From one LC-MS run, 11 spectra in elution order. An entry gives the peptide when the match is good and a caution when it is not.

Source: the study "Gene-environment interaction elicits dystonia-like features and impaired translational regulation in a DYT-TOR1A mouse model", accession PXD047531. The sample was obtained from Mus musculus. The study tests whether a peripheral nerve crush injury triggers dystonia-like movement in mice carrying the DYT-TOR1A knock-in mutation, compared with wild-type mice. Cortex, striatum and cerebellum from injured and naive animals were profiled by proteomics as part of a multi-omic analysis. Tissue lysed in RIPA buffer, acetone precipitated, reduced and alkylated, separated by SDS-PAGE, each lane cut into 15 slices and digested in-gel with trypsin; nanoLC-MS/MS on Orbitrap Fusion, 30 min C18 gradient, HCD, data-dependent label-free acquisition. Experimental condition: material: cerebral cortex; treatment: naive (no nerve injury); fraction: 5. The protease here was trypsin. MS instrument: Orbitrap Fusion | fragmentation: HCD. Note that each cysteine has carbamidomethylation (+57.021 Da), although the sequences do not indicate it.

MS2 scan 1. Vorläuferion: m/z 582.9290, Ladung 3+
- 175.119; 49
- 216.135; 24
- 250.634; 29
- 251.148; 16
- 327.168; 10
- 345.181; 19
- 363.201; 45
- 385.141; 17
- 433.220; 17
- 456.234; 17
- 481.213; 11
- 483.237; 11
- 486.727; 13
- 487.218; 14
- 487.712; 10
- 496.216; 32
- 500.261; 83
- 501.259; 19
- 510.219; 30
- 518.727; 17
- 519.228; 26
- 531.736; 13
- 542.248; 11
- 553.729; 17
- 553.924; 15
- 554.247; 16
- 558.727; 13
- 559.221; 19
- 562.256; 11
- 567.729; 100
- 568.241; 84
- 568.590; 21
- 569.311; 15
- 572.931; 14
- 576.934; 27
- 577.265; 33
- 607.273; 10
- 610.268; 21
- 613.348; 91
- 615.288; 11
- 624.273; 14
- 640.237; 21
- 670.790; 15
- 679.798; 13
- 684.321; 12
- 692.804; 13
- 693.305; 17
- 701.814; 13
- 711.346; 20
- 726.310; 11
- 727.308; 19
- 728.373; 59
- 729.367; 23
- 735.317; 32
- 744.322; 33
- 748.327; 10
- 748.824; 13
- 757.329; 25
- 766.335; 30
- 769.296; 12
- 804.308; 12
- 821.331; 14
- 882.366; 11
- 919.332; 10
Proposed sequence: SKEEQELHDIHSTR plus a calcium ion in place of two protons (+37.947 Da), site not determined
Confidence: 90%
Peak annotations:
- 175.119: y1
- 363.201: y3
- 500.261: y4
- 250.634: y4(2+)
- 613.348: y5
- 728.373: y6
- 433.220: y7(2+)
- 701.814: y11(2+)
- 766.335: y12(2+)
- 553.924: y13(3+)
- 216.135: b2
- 345.181: b3
- 385.141: b6(2+)
- 882.366: b7
- 510.219: b8(2+)
- 567.729: b9(2+)
- 624.273: b10(2+)
- 692.804: b11(2+)
- 483.237: y4-NH3
- 711.346: y6-NH3
- 693.305: y11-NH3(2+)
- 757.329: y12-H2O(2+)
- 327.168: b3-H2O
- 558.727: b9-H2O(2+)
- 559.221: b9-NH3(2+)
- 727.308: b12-H2O(2+)
- 576.934: precursor-H2O(3+)
- 577.265: precursor-NH3(3+)

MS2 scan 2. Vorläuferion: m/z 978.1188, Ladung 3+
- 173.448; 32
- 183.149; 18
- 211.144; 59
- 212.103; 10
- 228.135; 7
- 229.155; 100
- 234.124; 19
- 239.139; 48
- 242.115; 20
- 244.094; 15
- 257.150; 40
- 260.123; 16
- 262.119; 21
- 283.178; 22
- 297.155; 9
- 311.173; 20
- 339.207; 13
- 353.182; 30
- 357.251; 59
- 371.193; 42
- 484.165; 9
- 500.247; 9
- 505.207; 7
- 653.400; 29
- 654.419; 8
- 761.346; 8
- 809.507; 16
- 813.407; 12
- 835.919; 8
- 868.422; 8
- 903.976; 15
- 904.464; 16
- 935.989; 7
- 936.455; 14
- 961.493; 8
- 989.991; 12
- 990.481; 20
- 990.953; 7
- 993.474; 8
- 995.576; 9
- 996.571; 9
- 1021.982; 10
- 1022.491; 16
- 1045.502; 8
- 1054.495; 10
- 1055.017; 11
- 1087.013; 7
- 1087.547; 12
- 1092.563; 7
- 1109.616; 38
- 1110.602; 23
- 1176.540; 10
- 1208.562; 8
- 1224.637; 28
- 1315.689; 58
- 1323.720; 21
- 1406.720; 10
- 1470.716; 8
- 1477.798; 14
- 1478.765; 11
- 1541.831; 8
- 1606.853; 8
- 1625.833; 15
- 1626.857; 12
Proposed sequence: [+42.0106]-TLNFNEEGDAEEAM[+15.9949]VDNWRPAQPLK
Confidence: 85%
Alternative assignments: something unlisted (15%)
Mass error: +0.0 ppm; Explained intensity: 59%; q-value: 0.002; Residues the ladder does not order: T1-L2, F4-E6, D9-E11, E12-M14, P20-Q22, P23-K25
Peak annotations:
- 357.251: y3
- 653.400: y6
- 809.507: y7
- 995.576: y8
- 1109.616: y9
- 1224.637: y10
- 1323.720: y11
- 835.919: y14(2+)
- 993.474: y17(2+)
- 1021.982: y18(2+)
- 257.150: b2
- 371.193: b3
- 761.346: b6
- 1477.798: y13-CH4SO
- 989.991: y18-CH4SO(2+)
- 239.139: b2-H2O
- 353.182: b3-H2O
- 500.247: b4-H2O
- 229.155: a2
- 183.149: internal PL-CO
- 211.144: internal PL
- 228.135: internal LN
- 234.124: internal NF-CO
- 244.094: internal NE
- 262.119: internal NF
- 297.155: internal PAQ
- 505.207: internal NFNE
- 996.571: y8 M+1
- 1022.491: y18(2+) M+1

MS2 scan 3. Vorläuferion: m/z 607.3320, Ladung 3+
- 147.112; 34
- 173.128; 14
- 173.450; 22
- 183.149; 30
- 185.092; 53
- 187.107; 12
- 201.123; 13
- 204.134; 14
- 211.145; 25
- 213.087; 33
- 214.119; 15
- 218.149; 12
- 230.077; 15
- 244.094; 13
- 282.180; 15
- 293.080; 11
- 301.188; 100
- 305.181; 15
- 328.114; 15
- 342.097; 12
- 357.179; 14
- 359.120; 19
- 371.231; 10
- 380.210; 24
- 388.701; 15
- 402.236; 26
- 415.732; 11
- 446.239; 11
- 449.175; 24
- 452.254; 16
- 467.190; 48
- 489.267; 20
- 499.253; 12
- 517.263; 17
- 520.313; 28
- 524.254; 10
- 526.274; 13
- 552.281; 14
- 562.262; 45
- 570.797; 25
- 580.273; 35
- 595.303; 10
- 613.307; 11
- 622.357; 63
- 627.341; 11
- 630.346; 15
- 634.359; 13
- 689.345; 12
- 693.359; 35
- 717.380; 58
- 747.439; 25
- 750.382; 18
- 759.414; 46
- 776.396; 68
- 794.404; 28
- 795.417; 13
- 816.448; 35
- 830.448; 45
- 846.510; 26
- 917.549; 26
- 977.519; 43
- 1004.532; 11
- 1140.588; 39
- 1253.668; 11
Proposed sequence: [+26.0157]-ESHSILTPLVSLDTPGK
Confidence: 90%
Mass error: +0.8 ppm; Explained intensity: 47%; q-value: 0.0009; Residues the ladder does not order: E1-S4
Peak annotations:
- 147.112: y1
- 204.134: y2
- 301.188: y3
- 402.236: y4
- 517.263: y5
- 630.346: y6
- 717.380: y7
- 816.448: y8
- 467.190: b4
- 580.273: b5
- 693.359: b6
- 794.404: b7
- 446.239: b8(2+)
- 1004.532: b9
- 187.107: y2-NH3
- 499.253: y5-H2O
- 449.175: b4-H2O
- 562.262: b5-H2O
- 776.396: b7-H2O
- 388.701: b7-H2O(2+)
- 552.281: a5
- 173.128: internal SI-CO
- 183.149: internal PL-CO
- 201.123: internal SI
- 211.145: internal PL

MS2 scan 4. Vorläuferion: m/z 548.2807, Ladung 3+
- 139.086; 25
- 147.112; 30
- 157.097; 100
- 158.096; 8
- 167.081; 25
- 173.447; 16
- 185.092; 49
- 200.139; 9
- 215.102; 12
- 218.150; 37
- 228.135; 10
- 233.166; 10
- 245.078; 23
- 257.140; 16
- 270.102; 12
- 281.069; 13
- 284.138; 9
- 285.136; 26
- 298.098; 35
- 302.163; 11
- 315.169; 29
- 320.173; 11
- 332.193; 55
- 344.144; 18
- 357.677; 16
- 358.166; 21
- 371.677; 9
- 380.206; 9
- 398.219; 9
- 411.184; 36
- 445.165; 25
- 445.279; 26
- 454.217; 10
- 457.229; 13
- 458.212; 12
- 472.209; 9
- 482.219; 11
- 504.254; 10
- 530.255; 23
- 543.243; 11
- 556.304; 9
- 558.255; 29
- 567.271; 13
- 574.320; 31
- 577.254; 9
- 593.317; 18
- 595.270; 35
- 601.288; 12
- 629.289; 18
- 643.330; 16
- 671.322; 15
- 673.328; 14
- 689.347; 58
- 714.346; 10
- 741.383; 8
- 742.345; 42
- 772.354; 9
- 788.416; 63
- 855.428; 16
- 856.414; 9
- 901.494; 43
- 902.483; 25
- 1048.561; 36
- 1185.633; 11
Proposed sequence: [+42.0106]-AALCHFIVDELNAK
Confidence: 85%
Alternative assignments: something unlisted (15%)
Mass error: +1.1 ppm; Explained intensity: 74%; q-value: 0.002; Residues the ladder does not order: A1-A2
Peak annotations:
- 147.112: y1
- 218.150: y2
- 332.193: y3
- 445.279: y4
- 574.320: y5
- 689.347: y6
- 788.416: y7
- 901.494: y8
- 1048.561: y9
- 1185.633: y10
- 593.317: y10(2+)
- 673.328: y11(2+)
- 185.092: b2
- 458.212: b4
- 595.270: b5
- 742.345: b6
- 371.677: b6(2+)
- 855.428: b7
- 200.139: y2-H2O
- 315.169: y3-NH3
- 556.304: y5-H2O
- 167.081: b2-H2O
- 577.254: b5-H2O
- 157.097: a2
- 567.271: a5
- 215.102: internal VD
- 228.135: internal LN
- 245.078: internal DE
- 257.140: internal HF-CO
- 270.102: internal CH-CO
- 285.136: internal HF
- 298.098: internal CH
- 344.144: internal VDE
- 398.219: internal HFI
- 411.184: internal LCH
- 445.165: internal CHF
- 457.229: internal IVDE
- 482.219: internal ALCH

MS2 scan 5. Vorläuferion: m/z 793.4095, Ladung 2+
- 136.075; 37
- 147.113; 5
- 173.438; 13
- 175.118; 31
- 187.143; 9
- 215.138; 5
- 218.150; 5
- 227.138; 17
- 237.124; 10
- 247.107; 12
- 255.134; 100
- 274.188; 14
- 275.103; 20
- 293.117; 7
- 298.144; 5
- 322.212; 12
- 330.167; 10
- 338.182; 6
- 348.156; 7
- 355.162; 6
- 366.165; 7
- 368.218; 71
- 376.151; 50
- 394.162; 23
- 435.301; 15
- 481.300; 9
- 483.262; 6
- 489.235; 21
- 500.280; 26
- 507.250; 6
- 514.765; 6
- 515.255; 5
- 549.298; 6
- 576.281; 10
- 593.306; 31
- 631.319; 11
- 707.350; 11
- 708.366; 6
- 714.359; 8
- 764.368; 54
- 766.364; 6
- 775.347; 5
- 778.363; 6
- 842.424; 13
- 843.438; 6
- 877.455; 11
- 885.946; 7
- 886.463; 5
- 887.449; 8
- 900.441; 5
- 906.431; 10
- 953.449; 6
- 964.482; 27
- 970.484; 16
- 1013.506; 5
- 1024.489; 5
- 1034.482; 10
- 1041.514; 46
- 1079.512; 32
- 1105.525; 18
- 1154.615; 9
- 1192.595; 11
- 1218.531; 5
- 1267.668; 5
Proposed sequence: [+26.0157]-LDLIAQQM[+15.9949]MPEVR
Confidence: 80%
Alternative assignments: [+26.0157]-LDLIAQQMM[+15.9949]PEVR (5%); something unlisted (15%)
These differ only in where the modification sits.
Peak annotations, taking the likeliest candidate:
- 175.118: y1
- 274.188: y2
- 500.280: y4
- 631.319: y5
- 778.363: y6
- 906.431: y7
- 1034.482: y8
- 1105.525: y9
- 255.134: b2
- 368.218: b3
- 481.300: b4
- 483.262: y4-NH3
- 714.359: y6-CH4SO
- 842.424: y7-CH4SO
- 970.484: y8-CH4SO
- 1041.514: y9-CH4SO
- 237.124: b2-H2O
- 227.138: a2

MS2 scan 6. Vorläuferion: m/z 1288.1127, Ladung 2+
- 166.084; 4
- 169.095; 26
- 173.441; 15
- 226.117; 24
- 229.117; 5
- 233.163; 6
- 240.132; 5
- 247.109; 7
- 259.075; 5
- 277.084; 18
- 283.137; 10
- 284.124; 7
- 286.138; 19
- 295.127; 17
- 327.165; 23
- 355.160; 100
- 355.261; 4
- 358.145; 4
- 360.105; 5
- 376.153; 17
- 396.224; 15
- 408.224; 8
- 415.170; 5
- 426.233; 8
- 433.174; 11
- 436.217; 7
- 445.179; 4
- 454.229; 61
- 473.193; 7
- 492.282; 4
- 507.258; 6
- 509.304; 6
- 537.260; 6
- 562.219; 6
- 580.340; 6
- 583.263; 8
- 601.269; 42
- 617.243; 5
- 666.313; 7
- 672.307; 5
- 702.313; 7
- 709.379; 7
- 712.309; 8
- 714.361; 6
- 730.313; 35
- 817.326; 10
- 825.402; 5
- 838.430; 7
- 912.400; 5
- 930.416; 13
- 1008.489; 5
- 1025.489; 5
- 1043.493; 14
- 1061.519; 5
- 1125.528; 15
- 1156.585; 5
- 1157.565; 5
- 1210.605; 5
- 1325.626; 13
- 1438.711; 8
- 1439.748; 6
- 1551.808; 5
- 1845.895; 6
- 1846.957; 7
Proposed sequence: [+26.0157]-AAGEVM[+15.9949]EPANLLAEEKDEDLLFE
Confidence: 40%
Alternative assignments: something unlisted (60%)
Peak annotations:
- 295.127: y2
- 1008.489: y8
- 1845.895: y16
- 1061.519: y18(2+)
- 169.095: b2
- 226.117: b3
- 355.160: b4
- 454.229: b5
- 601.269: b6
- 730.313: b7
- 1125.528: b11
- 1438.711: b14
- 436.217: b5-H2O
- 583.263: b6-H2O
- 666.313: b7-CH4SO
- 712.309: b7-H2O
- 327.165: a4
- 426.233: a5
- 702.313: a7
- 229.117: internal EV
- 247.109: internal VM[+15.9949]
- 259.075: internal M[+15.9949]E-H2O
- 277.084: internal M[+15.9949]E
- 286.138: internal GEV
- 358.145: internal EVM[+15.9949]-H2O
- 360.105: internal DED
- 376.153: internal EVM[+15.9949]
- 396.224: internal PANL
- 433.174: internal GEVM[+15.9949]

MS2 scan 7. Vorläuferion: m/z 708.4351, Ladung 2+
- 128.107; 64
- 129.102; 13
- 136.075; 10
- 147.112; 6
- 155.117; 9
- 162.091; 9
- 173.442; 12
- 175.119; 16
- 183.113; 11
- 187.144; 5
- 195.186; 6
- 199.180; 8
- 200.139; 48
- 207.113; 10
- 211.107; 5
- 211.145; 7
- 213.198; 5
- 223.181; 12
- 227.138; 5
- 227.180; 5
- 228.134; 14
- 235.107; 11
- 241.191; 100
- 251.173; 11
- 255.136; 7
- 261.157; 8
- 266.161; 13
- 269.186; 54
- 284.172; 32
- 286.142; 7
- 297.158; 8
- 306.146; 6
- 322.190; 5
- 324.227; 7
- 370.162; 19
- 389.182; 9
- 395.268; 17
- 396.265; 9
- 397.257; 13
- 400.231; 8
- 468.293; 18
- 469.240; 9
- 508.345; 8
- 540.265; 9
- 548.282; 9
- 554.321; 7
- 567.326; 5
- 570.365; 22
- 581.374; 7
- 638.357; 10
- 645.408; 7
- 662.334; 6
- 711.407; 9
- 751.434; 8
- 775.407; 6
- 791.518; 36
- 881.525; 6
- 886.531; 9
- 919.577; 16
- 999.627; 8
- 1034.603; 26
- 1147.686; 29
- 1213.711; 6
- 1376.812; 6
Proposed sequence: [+42.0106]-LLLDGAPLIAIHK
Confidence: 80%
Alternative assignments: something unlisted (20%)
Peak annotations:
- 147.112: y1
- 284.172: y2
- 397.257: y3
- 468.293: y4
- 581.374: y5
- 791.518: y7
- 396.265: y7(2+)
- 919.577: y9
- 1034.603: y10
- 1147.686: y11
- 269.186: b2
- 554.321: b5
- 129.102: y1-H2O
- 266.161: y2-H2O
- 251.173: b2-H2O
- 128.107: a1
- 241.191: a2
- 211.145: internal PL
- 286.142: internal LDG
- 322.190: internal AIH
- 324.227: internal PLI
- 395.268: internal APLI
- 645.408: internal PLIAIH

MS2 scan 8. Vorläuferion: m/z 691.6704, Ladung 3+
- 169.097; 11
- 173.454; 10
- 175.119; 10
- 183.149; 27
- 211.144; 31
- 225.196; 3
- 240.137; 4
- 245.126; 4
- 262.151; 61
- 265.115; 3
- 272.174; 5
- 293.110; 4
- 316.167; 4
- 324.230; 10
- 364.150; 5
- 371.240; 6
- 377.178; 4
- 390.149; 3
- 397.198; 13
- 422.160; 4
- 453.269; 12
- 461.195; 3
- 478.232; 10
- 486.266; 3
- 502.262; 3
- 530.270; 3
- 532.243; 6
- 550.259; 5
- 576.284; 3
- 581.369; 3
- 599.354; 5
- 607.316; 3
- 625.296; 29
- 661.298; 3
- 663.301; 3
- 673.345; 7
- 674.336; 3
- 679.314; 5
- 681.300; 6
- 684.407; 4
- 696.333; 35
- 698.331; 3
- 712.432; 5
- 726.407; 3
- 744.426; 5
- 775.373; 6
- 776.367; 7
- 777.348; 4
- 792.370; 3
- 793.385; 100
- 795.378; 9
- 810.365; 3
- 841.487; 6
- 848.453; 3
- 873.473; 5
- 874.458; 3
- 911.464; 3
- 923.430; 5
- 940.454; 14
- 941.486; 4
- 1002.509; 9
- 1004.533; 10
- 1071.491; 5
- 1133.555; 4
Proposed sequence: [+26.0157]-LALEKYEEMFPAFTDSR
Confidence: 90%
Mass error: -1.5 ppm; Explained intensity: 71%; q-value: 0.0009; Residues the ladder does not order: L1-A2, F13-T14
Peak annotations:
- 175.119: y1
- 262.151: y2
- 377.178: y3
- 625.296: y5
- 696.333: y6
- 793.385: y7
- 397.198: y7(2+)
- 940.454: y8
- 1071.491: y9
- 211.144: b2
- 324.230: b3
- 453.269: b4
- 581.369: b5
- 744.426: b6
- 873.473: b7
- 1002.509: b8
- 1133.555: b9
- 245.126: y2-NH3
- 461.195: y4-NH3
- 775.373: y7-H2O
- 923.430: y8-NH3
- 183.149: a2
- 169.097: internal PA
- 316.167: internal FPA
- 364.150: internal FTD
- 422.160: internal YEE
- 532.243: internal PAFTD

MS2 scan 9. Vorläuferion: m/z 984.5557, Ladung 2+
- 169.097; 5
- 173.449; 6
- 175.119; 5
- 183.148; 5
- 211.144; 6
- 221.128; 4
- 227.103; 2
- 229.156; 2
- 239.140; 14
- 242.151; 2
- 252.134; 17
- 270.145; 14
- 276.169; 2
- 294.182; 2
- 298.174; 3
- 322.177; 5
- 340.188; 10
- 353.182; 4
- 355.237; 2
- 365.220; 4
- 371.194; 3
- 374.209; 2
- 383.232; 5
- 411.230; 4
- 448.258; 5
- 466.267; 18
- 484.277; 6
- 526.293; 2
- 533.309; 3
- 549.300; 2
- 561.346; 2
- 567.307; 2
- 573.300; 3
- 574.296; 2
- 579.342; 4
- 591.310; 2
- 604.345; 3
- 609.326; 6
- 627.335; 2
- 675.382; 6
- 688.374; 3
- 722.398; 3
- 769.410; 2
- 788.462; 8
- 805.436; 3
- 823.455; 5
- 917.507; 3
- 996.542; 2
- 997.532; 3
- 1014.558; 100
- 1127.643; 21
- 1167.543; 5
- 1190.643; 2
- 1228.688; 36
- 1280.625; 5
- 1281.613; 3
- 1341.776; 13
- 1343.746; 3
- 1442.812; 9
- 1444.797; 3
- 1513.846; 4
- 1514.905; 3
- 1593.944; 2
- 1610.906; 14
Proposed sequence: [+42.0106]-LTTPATLTLPEIAASGLTR
Confidence: 85%
Alternative assignments: something unlisted (15%)
Mass error: +1.5 ppm; Explained intensity: 75%; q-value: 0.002; Residues the ladder does not order: L1-T3, S15-L17
Peak annotations:
- 175.119: y1
- 276.169: y2
- 533.309: y5
- 604.345: y6
- 675.382: y7
- 788.462: y8
- 917.507: y9
- 1014.558: y10
- 1127.643: y11
- 1228.688: y12
- 1341.776: y13
- 1442.812: y14
- 1513.846: y15
- 1610.906: y16
- 526.293: b5
- 627.335: b6
- 996.542: y10-H2O
- 997.532: y10-NH3
- 239.140: b2-H2O
- 340.188: b3-H2O
- 609.326: b6-H2O
- 722.398: b7-H2O
- 823.455: b8-H2O
- 229.156: a2
- 169.097: internal PA
- 183.148: internal LP-CO
- 211.144: internal LP
- 227.103: internal PE
- 252.134: internal TPA-H2O
- 270.145: internal TPA
- 371.194: internal TTPA
- 383.232: internal PATL
- 484.277: internal PATLT

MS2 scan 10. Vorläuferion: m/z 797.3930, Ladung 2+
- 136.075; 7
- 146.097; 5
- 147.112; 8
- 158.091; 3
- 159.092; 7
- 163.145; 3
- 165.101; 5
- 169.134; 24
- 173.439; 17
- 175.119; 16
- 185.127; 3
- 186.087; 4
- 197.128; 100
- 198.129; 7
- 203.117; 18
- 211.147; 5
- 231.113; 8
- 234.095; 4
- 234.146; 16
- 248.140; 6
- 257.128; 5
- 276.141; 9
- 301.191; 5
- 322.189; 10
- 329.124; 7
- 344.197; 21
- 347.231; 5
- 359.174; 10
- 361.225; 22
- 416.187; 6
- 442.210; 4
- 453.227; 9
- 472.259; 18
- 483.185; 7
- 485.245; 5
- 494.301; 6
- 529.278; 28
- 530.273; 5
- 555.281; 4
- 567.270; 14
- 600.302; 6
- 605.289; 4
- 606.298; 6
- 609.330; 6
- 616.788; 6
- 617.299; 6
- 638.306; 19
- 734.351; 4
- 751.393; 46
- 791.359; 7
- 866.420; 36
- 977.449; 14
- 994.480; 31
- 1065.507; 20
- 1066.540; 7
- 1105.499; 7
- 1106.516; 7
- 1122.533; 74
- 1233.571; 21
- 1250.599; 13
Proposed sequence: [+26.0157]-LGFQGAQDLANMFR
Confidence: 90%
Mass error: -3.4 ppm; Explained intensity: 67%; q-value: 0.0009; Residues the ladder does not order: L1-G2
Peak annotations:
- 175.119: y1
- 322.189: y2
- 453.227: y3
- 567.270: y4
- 638.306: y5
- 751.393: y6
- 866.420: y7
- 994.480: y8
- 1065.507: y9
- 1122.533: y10
- 1250.599: y11
- 197.128: b2
- 344.197: b3
- 472.259: b4
- 529.278: b5
- 158.091: y1-NH3
- 977.449: y8-NH3
- 1105.499: y10-NH3
- 1233.571: y11-NH3
- 616.788: y11-H2O(2+)
- 169.134: a2
- 185.127: internal LA
- 186.087: internal QG

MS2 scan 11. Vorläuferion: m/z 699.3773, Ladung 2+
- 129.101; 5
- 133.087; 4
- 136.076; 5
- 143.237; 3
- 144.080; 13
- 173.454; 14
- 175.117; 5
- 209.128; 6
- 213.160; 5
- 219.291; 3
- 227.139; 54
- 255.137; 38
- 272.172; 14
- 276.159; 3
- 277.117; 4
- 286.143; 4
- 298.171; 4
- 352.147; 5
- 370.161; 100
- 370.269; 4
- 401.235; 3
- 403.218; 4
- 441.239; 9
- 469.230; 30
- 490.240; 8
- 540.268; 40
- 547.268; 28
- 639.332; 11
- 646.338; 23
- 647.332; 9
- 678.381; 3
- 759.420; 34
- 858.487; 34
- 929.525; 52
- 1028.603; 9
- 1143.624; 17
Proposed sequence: [+26.0157]-DLDVAVLVGSMPR
Confidence: 85%
Alternative assignments: something unlisted (15%)
Mass error: +1.2 ppm; Explained intensity: 86%; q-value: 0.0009; Residues the ladder does not order: D1-L2
Peak annotations:
- 175.117: y1
- 272.172: y2
- 403.218: y3
- 490.240: y4
- 547.268: y5
- 646.338: y6
- 759.420: y7
- 858.487: y8
- 929.525: y9
- 1028.603: y10
- 1143.624: y11
- 255.137: b2
- 370.161: b3
- 469.230: b4
- 540.268: b5
- 639.332: b6
- 352.147: b3-H2O
- 227.139: a2
- 441.239: a4
- 213.160: internal VL
- 286.143: internal DVA